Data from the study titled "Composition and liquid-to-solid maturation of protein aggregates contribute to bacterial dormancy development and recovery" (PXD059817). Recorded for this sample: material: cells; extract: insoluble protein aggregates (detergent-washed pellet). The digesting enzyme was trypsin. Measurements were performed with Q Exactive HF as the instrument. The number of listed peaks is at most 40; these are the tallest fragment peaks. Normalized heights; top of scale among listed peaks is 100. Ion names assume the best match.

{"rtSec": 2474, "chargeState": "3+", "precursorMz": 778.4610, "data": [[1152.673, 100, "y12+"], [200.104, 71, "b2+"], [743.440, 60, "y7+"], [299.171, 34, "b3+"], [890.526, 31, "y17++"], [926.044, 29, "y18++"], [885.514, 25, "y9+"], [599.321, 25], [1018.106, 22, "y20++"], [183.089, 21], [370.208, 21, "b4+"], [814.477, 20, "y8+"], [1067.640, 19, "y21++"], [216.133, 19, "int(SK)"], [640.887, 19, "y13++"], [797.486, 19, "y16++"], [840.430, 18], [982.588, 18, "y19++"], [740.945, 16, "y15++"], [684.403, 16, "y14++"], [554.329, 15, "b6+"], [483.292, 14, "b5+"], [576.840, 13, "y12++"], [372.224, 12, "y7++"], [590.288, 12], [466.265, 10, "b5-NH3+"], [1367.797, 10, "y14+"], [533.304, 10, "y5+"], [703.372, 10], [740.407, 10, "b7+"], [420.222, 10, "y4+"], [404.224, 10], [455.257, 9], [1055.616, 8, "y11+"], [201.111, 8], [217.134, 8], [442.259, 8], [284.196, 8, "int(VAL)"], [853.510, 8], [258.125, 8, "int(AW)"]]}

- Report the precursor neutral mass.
  2332.361 Da, found by subtracting 1.00728 from the m/z and multiplying the difference by 3.

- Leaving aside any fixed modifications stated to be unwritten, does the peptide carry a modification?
  Modifications to report: none.

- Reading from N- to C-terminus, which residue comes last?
  That is arginine (R).

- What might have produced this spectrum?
  AQVALAWLLSKPGIAAPIIGTSR [very strong]

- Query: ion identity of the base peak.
  That peak, m/z 1152.673, is y12+: the last 12 residues (PGIAAPIIGTSR), charge 1+.